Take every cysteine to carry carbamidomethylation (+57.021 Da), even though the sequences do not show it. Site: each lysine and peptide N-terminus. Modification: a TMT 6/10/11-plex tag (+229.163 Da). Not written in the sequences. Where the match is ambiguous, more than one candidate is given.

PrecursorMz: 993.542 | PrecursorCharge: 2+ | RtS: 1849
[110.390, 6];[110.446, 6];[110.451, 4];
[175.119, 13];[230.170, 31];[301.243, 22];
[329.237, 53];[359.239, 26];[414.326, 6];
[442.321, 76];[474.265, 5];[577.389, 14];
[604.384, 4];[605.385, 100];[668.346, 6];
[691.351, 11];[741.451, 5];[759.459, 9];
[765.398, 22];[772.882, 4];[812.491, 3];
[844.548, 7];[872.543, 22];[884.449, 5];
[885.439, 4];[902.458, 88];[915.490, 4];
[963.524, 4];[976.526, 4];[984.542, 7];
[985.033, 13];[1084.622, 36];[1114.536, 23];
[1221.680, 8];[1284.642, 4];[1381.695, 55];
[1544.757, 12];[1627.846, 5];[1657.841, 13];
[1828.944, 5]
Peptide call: VLYPGLPDHPGHDIAR - 99%
Mods: only the fixed ones
Elemental formula: C88[13C]4H141N24[15N]O24
Theoretical neutral mass: 1985.0686 Da
Bonds covered: 12 of 15
Residues whose order the peaks leave open: P7-D8, G11-H12, I14-A15
Marked peaks: 175.12 y1; 230.17 intact tag; 301.24 a1; 329.24 b1; 359.24 y3; 414.33 a2; 442.32 b2; 474.27 y4; 577.39 a3; 605.39 b3; 668.35 y6; 691.35 y13++; 741.45 b5-H2O; 759.46 b5; 765.40 y7; 772.88 y14++; 844.55 a6; 872.54 b6; 884.45 y8-H2O; 885.44 y8-NH3; 902.46 y8; 984.54 p-H2O++; 985.03 p-NH3++; 1084.62 b8; 1114.54 y10; 1221.68 b9; 1284.64 y12; 1381.70 y13; 1544.76 y14; 1627.85 b13; 1657.84 y15

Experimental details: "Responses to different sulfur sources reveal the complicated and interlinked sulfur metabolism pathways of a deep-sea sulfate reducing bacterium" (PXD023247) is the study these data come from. The sample was obtained from Oceanidesulfovibrio marinus. Sample details: run type: fraction series; strain: CS1; material: cells. The enzyme used for digestion was trypsin. Fragmentation was carried out by HCD, with Q Exactive Plus as the instrument.